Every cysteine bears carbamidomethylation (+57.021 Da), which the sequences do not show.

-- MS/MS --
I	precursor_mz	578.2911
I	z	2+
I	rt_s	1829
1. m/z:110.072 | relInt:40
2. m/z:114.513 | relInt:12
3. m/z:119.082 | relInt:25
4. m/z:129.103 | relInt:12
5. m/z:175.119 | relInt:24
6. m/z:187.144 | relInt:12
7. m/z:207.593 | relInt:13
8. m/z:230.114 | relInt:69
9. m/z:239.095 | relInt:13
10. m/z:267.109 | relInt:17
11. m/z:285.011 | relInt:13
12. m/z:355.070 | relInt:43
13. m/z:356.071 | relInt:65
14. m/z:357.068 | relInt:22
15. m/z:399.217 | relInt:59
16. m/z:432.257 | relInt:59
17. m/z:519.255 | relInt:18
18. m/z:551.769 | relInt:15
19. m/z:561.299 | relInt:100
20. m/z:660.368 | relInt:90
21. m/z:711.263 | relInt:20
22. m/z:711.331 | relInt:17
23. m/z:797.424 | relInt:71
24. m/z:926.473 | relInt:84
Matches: {"TQEHVEGTVR": "99%"}
PTMs: none | Explained intensity: 69% | Stretches of unproven order: T1-Q2, G7-V9
Identified fragments: Imm-H at 110.072, y1 at 175.119, b2 at 230.114, internal EH at 267.109, y7^2 at 399.217, y4 at 432.257, y9-NH3^2 at 519.255, y5 at 561.299, y6 at 660.368, y7 at 797.424, y8 at 926.473

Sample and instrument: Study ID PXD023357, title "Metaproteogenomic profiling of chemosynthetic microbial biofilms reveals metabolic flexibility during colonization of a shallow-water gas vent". Protease for the digest: trypsin.